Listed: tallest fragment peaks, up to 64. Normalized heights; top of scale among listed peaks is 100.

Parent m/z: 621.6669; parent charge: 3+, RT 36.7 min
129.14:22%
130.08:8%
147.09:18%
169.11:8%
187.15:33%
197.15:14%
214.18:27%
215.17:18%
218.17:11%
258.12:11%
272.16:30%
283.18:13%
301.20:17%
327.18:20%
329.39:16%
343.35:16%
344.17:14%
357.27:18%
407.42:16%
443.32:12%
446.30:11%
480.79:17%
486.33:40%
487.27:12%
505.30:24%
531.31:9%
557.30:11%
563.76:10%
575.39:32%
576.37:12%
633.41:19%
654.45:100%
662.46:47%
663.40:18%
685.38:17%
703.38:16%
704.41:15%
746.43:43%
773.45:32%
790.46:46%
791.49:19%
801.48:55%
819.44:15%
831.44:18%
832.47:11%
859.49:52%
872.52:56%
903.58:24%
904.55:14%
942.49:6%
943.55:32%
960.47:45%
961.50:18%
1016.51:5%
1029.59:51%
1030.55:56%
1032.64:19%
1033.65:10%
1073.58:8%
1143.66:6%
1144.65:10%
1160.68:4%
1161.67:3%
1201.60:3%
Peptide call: KTTSSPTQELQSPFLAK - 0.99
Modifications: none | Formula: C82H135N21O28 | Share of listed intensity explained: 40% | Cleavages seen: 9 of 16 | Order not fixed by the main ion series: K1-S5, P6-T7, P13-L15
Peaks accounted for:
* 129.14 = y1-18
* 147.09 = y1
* 218.17 = y2
* 407.42 = b8-18(2+)
* 443.32 = y8-18(2+)
* 480.79 = b9(2+)
* 505.30 = b5
* 557.30 = y5-18
* 575.39 = y5
* 576.37 = y5 M+1
* 662.46 = y6
* 663.40 = y6 M+1
* 685.38 = b7-18
* 703.38 = b7
* 773.45 = y7-17
* 790.46 = y7
* 791.49 = y7 M+1
* 831.44 = b8
* 832.47 = b8 M+1
* 903.58 = y8
* 904.55 = y8 M+1
* 942.49 = b9-18
* 960.47 = b9
* 961.50 = b9 M+1
* 1032.64 = y9
* 1033.65 = y9 M+1
* 1073.58 = b10
* 1143.66 = y10-17
* 1160.68 = y10
* 1161.67 = y10 M+1
* 1201.60 = b11

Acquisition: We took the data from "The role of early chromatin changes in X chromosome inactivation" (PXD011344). Taxon: Mus musculus. Recorded for this sample: strain: TX1072 female embryonic stem cell line or derived clone; material: embryonic stem cell nuclear extract; extract: anti-FLAG immunoprecipitation, on-bead digest. Protein digestion was performed with trypsin. The peptide ions were fragmented by HCD; the mass spectrometer was Orbitrap Fusion. Fragment m/z values are accurate only to about 0.5.